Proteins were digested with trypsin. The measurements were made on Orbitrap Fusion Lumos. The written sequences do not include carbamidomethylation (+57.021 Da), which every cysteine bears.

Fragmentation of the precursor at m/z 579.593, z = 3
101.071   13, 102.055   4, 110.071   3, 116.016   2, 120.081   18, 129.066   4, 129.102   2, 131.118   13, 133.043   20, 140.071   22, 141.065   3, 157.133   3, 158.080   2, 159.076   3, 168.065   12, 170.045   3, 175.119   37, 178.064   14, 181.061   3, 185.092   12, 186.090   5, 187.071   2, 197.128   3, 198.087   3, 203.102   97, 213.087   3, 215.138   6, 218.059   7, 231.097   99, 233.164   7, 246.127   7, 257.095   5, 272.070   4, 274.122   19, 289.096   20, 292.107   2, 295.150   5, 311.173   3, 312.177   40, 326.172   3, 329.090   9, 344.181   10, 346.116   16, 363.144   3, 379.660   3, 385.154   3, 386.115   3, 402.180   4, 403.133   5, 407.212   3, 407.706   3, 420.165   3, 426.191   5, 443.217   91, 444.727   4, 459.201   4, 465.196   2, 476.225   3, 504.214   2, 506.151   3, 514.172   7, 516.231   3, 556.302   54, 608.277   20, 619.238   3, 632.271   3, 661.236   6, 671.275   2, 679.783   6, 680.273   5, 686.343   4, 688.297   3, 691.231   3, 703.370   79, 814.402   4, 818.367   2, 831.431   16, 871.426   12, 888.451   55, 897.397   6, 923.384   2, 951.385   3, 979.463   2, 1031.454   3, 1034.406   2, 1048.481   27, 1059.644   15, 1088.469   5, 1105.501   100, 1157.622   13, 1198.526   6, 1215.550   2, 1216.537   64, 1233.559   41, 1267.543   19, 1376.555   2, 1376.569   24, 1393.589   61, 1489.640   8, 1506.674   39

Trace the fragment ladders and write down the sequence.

For precursor m/z 579.593 and charge 3+: neutral mass 1735.757 Da.

y series (read from the C-terminus; start 19.018, water plus a proton):
y1 175.119: +156.101 = R
y2 312.177: +137.058 = H
y3 443.217: +131.040 = M
y4 556.302: +113.085 = L/I
y5 703.370: +147.068 = F
y6 831.431: +128.061 = Q
y7 888.451: +57.020 = G
y8 1048.481: +160.030 = C(+57.02)
y9 1105.501: +57.020 = G
y10 1233.559: +128.058 = Q
y11 1393.589: +160.030 = C(+57.02)
y12 1506.674: +113.085 = L/I
MH+ - last y ion: 230.09 = perhaps E + T, or M + V (order unknown)

b ladder (N-terminus first), start = proton (1.007):
b2 231.097: +230.090 = perhaps E + T, or M + V (order unknown)
b3 344.181: +113.084 = L/I
b4 504.214: +160.033 = C(+57.02)
b5 632.271: +128.057 = Q
b? 1034.406: +402.135 = a gap, left open

Sequence with mass gaps: (230.090 Da)LCQGCGQFLMHR. L stands for leucine or isoleucine, which have the same mass.

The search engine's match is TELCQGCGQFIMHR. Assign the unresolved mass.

230.090 = TE (calculated 230.090)
The peptide's calculated mass is 1735.759 Da.

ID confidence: high, 99%
Fragment assignments: imm Q (101.071), imm E (102.055), imm H (110.071), imm F (120.081), imm C(cam) (133.043), y1 (175.119), a2 (203.102), b2-H2O (213.087), GC internal (218.059), b2 (231.097), LC-CO internal (246.127), LC internal (274.122), CQ internal (289.096), y2-NH3 (295.150), y2 (312.177), b3-H2O (326.172), b3 (344.181), CQG internal (346.116), LCQ internal (402.180), y6-NH3²⁺ (407.706), y3-NH3 (426.191), y3 (443.217), y7²⁺ (444.727), LCQG internal (459.201), b4 (504.214), CQGC internal (506.151), y8-NH3²⁺ (516.231), y4 (556.302), b5 (632.271), b6-H2O (671.275), y5-NH3 (686.343), y5 (703.370), y6-NH3 (814.402), y13²⁺ (818.367), y6 (831.431), y7-NH3 (871.426), y7 (888.451), y8-NH3 (1031.454), b9 (1034.406), y8 (1048.481), y9-NH3 (1088.469), y9 (1105.501), y10-NH3 (1216.537), y10 (1233.559), y11-NH3 (1376.569), y11 (1393.589), y12-NH3 (1489.640), y12 (1506.674)